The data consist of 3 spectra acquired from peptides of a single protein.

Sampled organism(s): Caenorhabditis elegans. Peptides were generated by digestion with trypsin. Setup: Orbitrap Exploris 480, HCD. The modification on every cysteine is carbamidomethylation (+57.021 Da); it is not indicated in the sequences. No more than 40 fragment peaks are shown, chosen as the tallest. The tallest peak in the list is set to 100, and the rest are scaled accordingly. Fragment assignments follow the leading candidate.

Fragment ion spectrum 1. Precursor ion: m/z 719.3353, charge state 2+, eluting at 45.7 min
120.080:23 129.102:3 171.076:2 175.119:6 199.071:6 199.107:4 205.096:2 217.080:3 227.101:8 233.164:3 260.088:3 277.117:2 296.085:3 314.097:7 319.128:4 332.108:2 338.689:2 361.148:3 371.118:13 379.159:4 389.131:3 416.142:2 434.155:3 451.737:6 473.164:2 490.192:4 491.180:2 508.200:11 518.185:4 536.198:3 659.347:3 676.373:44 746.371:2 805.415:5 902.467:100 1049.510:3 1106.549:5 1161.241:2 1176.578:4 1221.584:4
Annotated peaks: 902.467 y8; 676.373 y6; 120.080 F immonium; 371.118 b4-H2O; 508.200 a5; 227.101 internal PE; 314.097 b3-H2O; 451.737 y8++; 175.119 y1; 199.071 b2-H2O; 805.415 y7; 1106.549 y10; 518.185 b5-H2O; 1221.584 y11; 199.107 internal PE-CO; 217.080 b2; 659.347 y6-NH3; 536.198 b5; 260.088 internal SDG; 389.131 b4; 332.108 b3; 205.096 internal GF; 338.689 y6++
Hits:
* ESDGFPEPGSFIR 99%

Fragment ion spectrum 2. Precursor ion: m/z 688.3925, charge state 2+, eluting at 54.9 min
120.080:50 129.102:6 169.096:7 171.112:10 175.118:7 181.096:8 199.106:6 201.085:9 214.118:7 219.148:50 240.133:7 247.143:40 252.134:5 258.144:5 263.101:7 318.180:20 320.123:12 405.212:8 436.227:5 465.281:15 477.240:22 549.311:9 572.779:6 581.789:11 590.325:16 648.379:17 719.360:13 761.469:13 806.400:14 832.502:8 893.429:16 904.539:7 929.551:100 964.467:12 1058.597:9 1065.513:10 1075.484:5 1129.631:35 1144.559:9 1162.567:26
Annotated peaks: 929.551 y8; 120.080 F immonium; 219.148 a2; 247.143 b2; 1129.631 y10; 318.180 b3; 648.379 y5; 465.281 y8++; 761.469 y6; 171.112 internal VA; 201.085 internal AE; 1058.597 y9; 549.311 y4; 832.502 y7; 169.096 internal PA; 175.118 y1; 436.227 y3
Hits:
* FVAEPAIVINFR 99%

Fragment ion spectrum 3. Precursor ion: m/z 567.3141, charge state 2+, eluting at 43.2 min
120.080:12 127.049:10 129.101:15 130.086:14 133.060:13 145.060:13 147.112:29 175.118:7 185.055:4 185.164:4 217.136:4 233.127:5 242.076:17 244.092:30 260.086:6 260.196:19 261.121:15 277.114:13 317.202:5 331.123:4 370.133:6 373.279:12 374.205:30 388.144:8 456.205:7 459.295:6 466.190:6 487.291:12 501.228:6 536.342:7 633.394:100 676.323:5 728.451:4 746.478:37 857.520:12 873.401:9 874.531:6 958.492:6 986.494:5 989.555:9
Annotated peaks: 633.394 y5; 746.478 y6; 374.205 internal LPY; 244.092 internal DQ; 147.112 y1; 260.196 y2; 242.076 b3-H2O; 129.101 y1-H2O; 261.121 internal PY; 130.086 y1-NH3; 145.060 b2; 487.291 internal LPYL; 373.279 y3; 127.049 b2-H2O; 989.555 y8; 388.144 b4; 536.342 y4; 370.133 b4-H2O; 874.531 y7; 501.228 b5; 260.086 b3; 233.127 internal PY-CO; 317.202 y5++; 331.123 internal SDQ
Hits:
* GSDQLPYLLK 99%

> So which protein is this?
Minor tail protein (rexd-1, Q9N412).

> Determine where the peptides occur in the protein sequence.
ESDGFPEPGSFIR (251-263), FVAEPAIVINFR (381-392), GSDQLPYLLK (468-477).

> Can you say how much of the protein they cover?
35 of its 681 residues (5%).